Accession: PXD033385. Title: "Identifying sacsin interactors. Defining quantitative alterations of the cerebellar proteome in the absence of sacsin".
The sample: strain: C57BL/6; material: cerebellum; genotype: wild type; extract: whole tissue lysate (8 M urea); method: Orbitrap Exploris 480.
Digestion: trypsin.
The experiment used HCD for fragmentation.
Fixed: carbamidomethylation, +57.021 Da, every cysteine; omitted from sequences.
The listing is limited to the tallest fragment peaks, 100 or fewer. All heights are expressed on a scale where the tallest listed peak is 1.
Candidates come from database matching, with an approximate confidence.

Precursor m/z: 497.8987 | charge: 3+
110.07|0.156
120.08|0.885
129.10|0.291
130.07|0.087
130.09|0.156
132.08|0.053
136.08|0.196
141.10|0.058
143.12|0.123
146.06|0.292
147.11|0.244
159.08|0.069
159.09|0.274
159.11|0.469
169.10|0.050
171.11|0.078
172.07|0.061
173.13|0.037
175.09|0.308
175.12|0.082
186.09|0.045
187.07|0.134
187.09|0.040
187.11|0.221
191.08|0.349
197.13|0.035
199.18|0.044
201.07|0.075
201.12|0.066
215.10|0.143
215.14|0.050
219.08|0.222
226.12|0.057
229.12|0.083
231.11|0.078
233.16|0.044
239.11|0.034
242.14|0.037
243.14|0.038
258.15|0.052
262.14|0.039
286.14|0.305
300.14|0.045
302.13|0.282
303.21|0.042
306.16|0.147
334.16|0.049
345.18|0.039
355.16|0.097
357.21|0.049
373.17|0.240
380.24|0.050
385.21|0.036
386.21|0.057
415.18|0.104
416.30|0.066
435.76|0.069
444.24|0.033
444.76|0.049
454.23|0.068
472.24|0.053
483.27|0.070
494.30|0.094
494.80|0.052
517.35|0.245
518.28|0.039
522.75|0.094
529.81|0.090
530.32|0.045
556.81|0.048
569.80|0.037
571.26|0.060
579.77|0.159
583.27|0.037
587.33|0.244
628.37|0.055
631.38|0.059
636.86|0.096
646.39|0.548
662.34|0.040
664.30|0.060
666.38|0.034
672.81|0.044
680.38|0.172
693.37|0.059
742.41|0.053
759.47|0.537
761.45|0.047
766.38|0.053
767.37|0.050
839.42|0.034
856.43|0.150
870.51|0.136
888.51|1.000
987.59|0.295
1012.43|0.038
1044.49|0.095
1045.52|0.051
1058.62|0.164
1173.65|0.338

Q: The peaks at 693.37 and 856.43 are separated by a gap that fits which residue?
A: They sit 163.06 apart, and that matches tyrosine (Y) (residue mass 163.06).

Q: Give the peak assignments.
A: imm(F) (120.08); y1-H2O (129.10); y2-NH3++ (130.07); y1-NH3 (130.09); imm(Y) (136.08); y1 (147.11); imm(W) (159.09); y2-H2O (258.15); a2 (306.16); b2 (334.16); y8++ (522.75); y9-NH3++ (571.26); y9++ (579.77); y10++ (672.81); y5 (693.37); y6 (856.43); y8 (1044.49)

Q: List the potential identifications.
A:
  FWNGMYNRFEK (0.99)
Likely also present: MSVDAVEIETLRK (3+), giving b2 (219.08); y3 (416.30); y4 (517.35); y5 (646.39); y6 (759.47); y7 (888.51); y8 (987.59); y9 (1058.62); y10 (1173.65)